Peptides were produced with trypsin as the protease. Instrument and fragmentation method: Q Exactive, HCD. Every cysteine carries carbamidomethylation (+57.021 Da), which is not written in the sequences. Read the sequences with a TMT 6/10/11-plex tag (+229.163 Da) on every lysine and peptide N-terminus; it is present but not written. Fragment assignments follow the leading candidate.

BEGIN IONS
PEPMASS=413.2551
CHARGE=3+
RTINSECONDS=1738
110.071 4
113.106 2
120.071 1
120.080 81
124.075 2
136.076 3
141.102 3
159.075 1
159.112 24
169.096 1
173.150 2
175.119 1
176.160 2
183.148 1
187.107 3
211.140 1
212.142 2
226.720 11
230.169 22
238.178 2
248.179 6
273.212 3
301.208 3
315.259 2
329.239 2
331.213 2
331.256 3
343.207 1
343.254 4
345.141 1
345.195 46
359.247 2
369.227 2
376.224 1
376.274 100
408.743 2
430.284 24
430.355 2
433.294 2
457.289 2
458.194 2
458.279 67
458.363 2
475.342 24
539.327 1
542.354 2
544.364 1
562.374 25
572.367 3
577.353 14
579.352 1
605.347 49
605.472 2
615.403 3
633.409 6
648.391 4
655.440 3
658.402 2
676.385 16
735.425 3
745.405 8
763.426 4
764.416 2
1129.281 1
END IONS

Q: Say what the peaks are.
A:
m/z 120.08: F immonium
m/z 159.08: internal AS
m/z 159.11: internal SV-CO
m/z 169.10: internal SV-H2O
m/z 187.11: internal SV
m/z 230.17: whole tag
m/z 345.20: b1
m/z 359.25: y1-NH3
m/z 376.27: y1
m/z 430.28: a2
m/z 458.28: b2
m/z 475.34: y2
m/z 544.36: y3-H2O
m/z 562.37: y3
m/z 577.35: a3
m/z 605.35: b3
m/z 615.40: y4-H2O
m/z 633.41: y4
m/z 648.39: a4
m/z 676.39: b4
m/z 745.41: b5-H2O

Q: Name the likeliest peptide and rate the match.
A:
  DLFASVK - 99%

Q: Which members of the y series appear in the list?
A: y1, y2, y3 and y4.

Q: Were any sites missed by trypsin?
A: There are none.